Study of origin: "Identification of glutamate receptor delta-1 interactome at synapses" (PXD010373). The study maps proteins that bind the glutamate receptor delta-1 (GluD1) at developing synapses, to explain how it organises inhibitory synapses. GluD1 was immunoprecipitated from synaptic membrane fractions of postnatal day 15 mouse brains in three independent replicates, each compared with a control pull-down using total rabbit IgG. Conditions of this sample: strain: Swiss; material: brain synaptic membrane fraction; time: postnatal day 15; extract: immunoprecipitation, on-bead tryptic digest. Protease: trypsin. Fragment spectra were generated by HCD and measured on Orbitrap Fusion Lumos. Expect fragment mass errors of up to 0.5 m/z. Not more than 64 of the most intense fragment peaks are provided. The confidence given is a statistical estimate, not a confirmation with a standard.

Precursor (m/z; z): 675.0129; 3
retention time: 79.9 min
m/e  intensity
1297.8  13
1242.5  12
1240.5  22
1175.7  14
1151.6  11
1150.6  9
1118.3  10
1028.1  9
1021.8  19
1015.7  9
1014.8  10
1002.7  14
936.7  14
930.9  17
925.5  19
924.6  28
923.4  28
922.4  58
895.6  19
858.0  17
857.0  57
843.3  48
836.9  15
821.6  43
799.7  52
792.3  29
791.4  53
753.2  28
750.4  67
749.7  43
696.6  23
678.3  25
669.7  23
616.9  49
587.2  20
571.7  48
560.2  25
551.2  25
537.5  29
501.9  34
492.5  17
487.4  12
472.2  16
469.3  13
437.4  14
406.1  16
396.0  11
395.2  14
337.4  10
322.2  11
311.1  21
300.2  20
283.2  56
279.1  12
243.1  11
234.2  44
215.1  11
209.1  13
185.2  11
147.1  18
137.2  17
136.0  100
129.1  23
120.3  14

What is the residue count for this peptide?
A total of 17 residues.

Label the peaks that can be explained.
y1 = 147.1; y2 = 234.2; y7 = 791.4; y8 = 922.4; y10 = 1150.6; y12(2+) = 696.6; y13(2+) = 753.2; y14(2+) = 821.6; y15(2+) = 857.0; y15(3+) = 571.7; b2 = 311.1; b7(2+) = 437.4; b8 = 1002.7; b8(2+) = 501.9; b9(2+) = 551.2; b10(2+) = 616.9; b15(2+) = 895.6; y1-H2O = 129.1; a2 = 283.2; Imm-F = 120.3; Imm-Y = 136.0; y7 13C = 792.3; y8 13C = 923.4

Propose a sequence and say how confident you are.
#1 YFAHIIKEVMADLEESK | 0.99